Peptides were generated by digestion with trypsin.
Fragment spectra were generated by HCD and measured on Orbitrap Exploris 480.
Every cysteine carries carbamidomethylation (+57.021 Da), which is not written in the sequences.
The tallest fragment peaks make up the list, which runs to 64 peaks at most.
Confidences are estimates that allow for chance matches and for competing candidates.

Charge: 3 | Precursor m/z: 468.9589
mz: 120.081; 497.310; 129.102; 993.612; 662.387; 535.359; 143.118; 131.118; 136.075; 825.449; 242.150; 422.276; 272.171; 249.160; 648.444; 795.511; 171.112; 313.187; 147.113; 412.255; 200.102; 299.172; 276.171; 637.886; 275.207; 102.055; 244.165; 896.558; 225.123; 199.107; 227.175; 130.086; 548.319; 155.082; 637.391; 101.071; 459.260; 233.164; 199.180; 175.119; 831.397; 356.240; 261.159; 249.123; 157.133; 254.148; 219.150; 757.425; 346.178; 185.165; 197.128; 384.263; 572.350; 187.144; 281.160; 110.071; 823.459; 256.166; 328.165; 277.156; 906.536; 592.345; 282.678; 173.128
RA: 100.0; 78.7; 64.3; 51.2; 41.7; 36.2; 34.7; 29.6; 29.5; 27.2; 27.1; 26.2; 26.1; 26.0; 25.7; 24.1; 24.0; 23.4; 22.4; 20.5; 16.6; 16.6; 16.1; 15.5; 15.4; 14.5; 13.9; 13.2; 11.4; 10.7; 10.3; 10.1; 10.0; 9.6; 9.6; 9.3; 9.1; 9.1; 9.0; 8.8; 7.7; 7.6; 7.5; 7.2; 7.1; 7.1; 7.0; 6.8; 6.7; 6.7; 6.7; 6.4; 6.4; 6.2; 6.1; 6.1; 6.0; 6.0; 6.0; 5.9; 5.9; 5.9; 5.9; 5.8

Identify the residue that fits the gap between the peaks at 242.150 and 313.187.
Gap: 71.037 | Match: alanine (A) | Residue mass: 71.037

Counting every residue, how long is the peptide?
Peptide length = 12 residues.

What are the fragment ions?
y1 = 147.113 | y2 = 275.207 | y3 = 422.276 | y4 = 535.359 | y5 = 648.444 | y6 = 795.511 | y7 = 896.558 | y8 = 993.612 | y8 2+ = 497.310 | b2 = 242.150 | b3 = 313.187 | b4 = 412.255 | b7 = 757.425 | y1-H2O = 129.102 | y1-NH3 = 130.086 | y11-H2O 2+ = 637.391 | b2-NH3 = 225.123 | b6-H2O = 592.345 | internal AV-CO = 143.118 | internal AV = 171.112 | internal VP = 197.128 | internal PT = 199.107 | internal II-CO = 199.180 | internal QA = 200.102 | internal II = 227.175 | internal FI-CO = 233.164 | internal TF = 249.123 | internal FI = 261.159 | internal FK = 276.171 | internal QAV = 299.172 | internal PTF-H2O = 328.165 | internal PTF = 346.178 | internal PTFI = 459.260 | Imm-Q = 101.071 | Imm-F = 120.081

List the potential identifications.
1) IQAVPTFIIFKK	almost certain

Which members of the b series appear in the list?
b2, b3, b4 and b7.

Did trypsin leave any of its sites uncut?
n = 1; after K11.

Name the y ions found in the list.
y1, y2, y3, y4, y5, y6, y7 and y8.

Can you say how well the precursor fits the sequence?
The deviation from the calculated m/z of 468.9586 is +0.6 ppm.